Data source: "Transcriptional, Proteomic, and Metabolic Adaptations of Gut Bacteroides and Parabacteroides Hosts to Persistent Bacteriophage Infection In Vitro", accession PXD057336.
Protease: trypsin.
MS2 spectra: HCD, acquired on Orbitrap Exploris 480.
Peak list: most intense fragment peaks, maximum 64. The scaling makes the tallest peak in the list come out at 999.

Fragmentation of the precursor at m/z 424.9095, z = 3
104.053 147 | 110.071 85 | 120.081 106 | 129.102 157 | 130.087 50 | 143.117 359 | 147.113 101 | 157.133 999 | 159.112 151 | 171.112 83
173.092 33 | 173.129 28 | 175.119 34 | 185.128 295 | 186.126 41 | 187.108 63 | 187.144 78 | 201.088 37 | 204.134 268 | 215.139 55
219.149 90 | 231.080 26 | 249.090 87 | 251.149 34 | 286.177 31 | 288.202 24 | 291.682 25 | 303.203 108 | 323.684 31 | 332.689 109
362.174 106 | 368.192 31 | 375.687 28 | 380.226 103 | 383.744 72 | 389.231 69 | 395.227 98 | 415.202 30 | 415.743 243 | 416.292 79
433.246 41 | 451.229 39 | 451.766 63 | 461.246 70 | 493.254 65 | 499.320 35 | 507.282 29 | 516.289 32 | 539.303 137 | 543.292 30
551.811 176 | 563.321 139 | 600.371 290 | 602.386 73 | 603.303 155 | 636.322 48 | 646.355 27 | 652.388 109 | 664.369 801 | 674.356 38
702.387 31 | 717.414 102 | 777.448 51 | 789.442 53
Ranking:
- GLAEIHIHNLR | 0.95
Modified residues: none
Precursor mass error: -2.5 ppm
Backbone bonds with an ion: 8 of 10
Residues the ladder does not order: G1-L2, H8-N9
Fragment annotation: 110.071 (imm. H); 143.117 (a2); 171.112 (b2); 175.119 (y1); 288.202 (y2); 395.227 (y6++); 451.766 (y7++); 507.282 (y8-H2O++); 516.289 (y8++); 539.303 (y4); 543.292 (y9-NH3++); 551.811 (y9++); 652.388 (y5); 789.442 (y6)
Looks chimeric with: ALTM(ox)LVGK, charge 2, m/z 424.75; its peaks: 147.113 (y1); 185.128 (b2); 204.134 (y2); 286.177 (b3); 303.203 (y3); 563.321 (y5); 664.369 (y6); 702.387 (b7); 777.448 (y7)